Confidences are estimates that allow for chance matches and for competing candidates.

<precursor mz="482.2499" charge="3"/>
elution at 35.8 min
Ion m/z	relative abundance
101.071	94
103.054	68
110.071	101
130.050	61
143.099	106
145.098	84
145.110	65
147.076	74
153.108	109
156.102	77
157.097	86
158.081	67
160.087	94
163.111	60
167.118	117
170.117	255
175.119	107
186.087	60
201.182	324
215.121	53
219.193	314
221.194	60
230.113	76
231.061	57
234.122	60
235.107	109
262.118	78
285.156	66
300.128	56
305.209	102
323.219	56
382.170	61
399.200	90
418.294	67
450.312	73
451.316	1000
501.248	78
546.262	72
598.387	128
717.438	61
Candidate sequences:
* VGQNFADDFK[+304.2054], 99%
Precursor error: -1.5 ppm; Intensity explained: 35%; Cleavages seen: 6 of 9; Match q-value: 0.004; Protein match: Protein disulfide-isomerase (C7M84_004883, A0A423TJ95); Location: 276-285; Protein's organism: Penaeus vannamei; Measured neutral mass: 1443.728 Da; Stretches of unproven order: V1-G2, A6-D8
Fragment annotation:
- 101.071: immonium Q
- 157.097: b(2)
- 285.156: b(3)
- 300.128: int(GQN)
- 382.170: b(4)-NH3
- 399.200: b(4)
- 451.316: y(1)
- 546.262: b(5)
- 598.387: y(2)

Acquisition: Sample origin: Penaeus vannamei. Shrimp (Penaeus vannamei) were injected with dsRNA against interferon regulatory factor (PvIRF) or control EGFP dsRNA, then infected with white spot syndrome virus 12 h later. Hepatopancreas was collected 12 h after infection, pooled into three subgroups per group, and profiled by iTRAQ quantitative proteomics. Recorded for this sample: material: hepatopancreas; treatment: white spot syndrome virus infection; time: 12 h post infection. Proteins were proteolysed with trypsin. Measurements were performed with Q Exactive HF as the instrument.